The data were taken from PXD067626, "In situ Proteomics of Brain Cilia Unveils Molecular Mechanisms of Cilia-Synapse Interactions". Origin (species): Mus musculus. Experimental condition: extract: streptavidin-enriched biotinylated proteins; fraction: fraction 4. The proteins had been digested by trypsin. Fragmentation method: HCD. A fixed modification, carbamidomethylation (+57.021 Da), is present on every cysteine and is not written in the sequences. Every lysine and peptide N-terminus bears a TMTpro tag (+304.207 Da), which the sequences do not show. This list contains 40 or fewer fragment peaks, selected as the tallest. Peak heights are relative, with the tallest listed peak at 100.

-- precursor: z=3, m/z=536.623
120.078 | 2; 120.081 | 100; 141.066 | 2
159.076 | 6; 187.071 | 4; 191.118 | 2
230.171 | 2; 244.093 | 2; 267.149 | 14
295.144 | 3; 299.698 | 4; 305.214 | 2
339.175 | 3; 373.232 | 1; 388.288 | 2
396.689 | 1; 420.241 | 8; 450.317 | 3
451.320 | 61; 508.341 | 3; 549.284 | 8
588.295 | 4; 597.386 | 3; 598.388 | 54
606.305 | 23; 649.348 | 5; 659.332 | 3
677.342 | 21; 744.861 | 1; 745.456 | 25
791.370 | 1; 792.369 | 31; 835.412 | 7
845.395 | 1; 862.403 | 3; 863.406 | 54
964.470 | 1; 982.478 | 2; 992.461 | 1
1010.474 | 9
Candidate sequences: {"DEGAN(deam)AFFK": "very strong, 99%"}
PTMs: deamidation on N5
Molecular formula: C61[13C]14H112N12[15N]4O22
Matched intensity: 94%
Cleavages seen: 8 of 8
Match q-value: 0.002
From protein: ADP/ATP translocase 1 (Slc25a4, P48962)
Location: 264-272
Taxon: Mus musculus
Stretches of unproven order: none
Identified fragments:
* 120.081 = immonium F
* 451.320 = y1
* 863.406 = b6
* 598.388 = y2
* 792.369 = b5
* 745.456 = y3
* 606.305 = b3
* 677.342 = b4
* 267.149 = internal-FF-28
* 1010.474 = b7
* 549.284 = b2
* 420.241 = b1
* 835.412 = a6
* 159.076 = internal-EG-28
* 649.348 = a4
* 299.698 = y2^2+
* 187.071 = internal-EG
* 588.295 = b3-18
* 295.144 = internal-FF
* 659.332 = b4-18
* 305.214 = whole tag
* 244.093 = internal-GAN(deam)
* 982.478 = a7
* 845.395 = b6-18
* 992.461 = b7-18
* 373.232 = y3^2+